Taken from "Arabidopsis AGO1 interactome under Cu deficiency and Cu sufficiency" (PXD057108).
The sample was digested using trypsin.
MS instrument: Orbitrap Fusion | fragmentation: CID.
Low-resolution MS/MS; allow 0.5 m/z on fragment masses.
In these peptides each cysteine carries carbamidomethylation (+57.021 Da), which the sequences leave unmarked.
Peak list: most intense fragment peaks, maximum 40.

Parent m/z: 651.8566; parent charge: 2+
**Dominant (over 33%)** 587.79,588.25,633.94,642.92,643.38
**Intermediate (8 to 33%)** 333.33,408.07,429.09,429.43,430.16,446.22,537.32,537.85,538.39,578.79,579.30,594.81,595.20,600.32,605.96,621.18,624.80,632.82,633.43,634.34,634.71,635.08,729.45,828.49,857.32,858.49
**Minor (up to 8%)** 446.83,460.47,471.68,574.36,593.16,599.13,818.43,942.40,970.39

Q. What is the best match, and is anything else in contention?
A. NTIRDEKIGEK
Match confidence: 0.99
Next best: none in contention

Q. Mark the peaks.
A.
- 333.33: y3
- 446.22: y4
- 574.36: y5
- 818.43: y7
- 594.81: y10++
- 600.32: b5
- 729.45: b6
- 857.32: b7
- 970.39: b8
- 942.40: a8
- 642.92: parent-H2O++

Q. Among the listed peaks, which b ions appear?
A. b5, b6, b7 and b8.

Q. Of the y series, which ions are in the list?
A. y3, y4, y5, y7 and y10.